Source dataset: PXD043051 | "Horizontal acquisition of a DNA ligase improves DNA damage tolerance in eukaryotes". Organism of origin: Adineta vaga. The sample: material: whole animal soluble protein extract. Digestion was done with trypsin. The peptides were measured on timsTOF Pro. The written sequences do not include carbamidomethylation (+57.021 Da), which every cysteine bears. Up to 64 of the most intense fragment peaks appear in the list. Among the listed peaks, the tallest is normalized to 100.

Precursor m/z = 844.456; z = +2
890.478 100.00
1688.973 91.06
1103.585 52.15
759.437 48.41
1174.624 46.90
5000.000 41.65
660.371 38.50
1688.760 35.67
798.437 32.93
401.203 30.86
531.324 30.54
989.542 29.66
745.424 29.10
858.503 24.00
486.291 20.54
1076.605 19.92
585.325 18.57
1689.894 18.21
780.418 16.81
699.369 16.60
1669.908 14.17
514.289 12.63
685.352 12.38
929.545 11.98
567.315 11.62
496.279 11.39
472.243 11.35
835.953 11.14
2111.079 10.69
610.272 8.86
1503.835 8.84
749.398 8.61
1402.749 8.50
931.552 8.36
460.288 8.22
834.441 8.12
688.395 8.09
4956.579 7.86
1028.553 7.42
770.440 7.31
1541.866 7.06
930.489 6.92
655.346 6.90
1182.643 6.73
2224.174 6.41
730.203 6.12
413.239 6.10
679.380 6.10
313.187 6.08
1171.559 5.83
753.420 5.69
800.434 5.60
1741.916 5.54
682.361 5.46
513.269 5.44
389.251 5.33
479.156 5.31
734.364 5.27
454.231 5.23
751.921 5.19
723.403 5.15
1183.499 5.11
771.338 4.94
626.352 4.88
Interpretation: TALDLANVMVEAATLR [low]; else TAIDLANVMVEAATLR [low]
Observed mass: 1686.897 Da
Marked peaks (first sequence): y3 +TLR 389.251, y4 +A 460.288, y5 +A 531.324, y6 +E 660.371, y7 +V 759.437, y8 +M 890.478, y9 +V 989.542, y10 +N 1103.585, y11 +A 1174.624, y13 +DL 1402.749, b4 401.203, b5 +L 514.289, b6 +A 585.325, b7 +N 699.369, b8 +V 798.437, b10 +MV 1028.553, b5-H2O 496.279, b6-H2O 567.315, b8-H2O 780.418, a5 486.291, a8 770.440, parent-NH3++ 835.953, int ALDL 413.239